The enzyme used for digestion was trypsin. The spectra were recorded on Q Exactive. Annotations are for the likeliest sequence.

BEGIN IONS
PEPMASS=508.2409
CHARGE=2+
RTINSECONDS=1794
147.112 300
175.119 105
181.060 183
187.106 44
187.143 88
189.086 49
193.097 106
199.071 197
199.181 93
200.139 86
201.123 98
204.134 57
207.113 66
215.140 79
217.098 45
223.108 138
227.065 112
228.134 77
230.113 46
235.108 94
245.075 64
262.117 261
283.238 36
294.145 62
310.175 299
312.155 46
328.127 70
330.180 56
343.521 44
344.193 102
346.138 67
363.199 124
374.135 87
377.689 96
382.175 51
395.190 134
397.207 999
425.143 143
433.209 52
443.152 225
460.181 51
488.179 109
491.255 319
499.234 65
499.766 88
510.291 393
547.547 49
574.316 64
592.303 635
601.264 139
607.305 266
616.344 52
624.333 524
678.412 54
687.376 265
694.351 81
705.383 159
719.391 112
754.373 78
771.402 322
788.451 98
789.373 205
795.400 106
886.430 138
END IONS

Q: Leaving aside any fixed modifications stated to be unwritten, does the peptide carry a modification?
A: Negative.

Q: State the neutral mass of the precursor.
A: 1014.467 Da, which is the difference m/z − 1.00728 multiplied by 2.

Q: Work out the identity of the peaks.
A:
147.112 y1
310.175 y2
397.207 y3
510.291 y4
624.333 y5
771.402 y6
886.430 y7
245.075 b2
607.305 y5-NH3
754.373 y6-NH3
377.689 y6-NH3++
227.065 b2-H2O
374.135 b3-H2O
488.179 b4-H2O
601.264 b5-H2O
499.234 precursor-H2O++
200.139 internal NI-CO
201.123 internal IS
228.134 internal NI
262.117 internal FN

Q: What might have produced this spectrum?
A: EDFNISYK
Estimated confidence: near certain
Could also be: none in contention

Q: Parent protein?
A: DEAD-box ATP-dependent RNA helicase 21 (RH21, P93008), residues 297 to 304; it is shared, with other genes numbering 1.

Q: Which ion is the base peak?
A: Ion: y3. m/z: 397.207. Corresponds to the last 3 residues (SYK), charge 1+.

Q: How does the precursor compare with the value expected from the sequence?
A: The theoretical m/z is 508.2402, which gives an error of +1.4 ppm.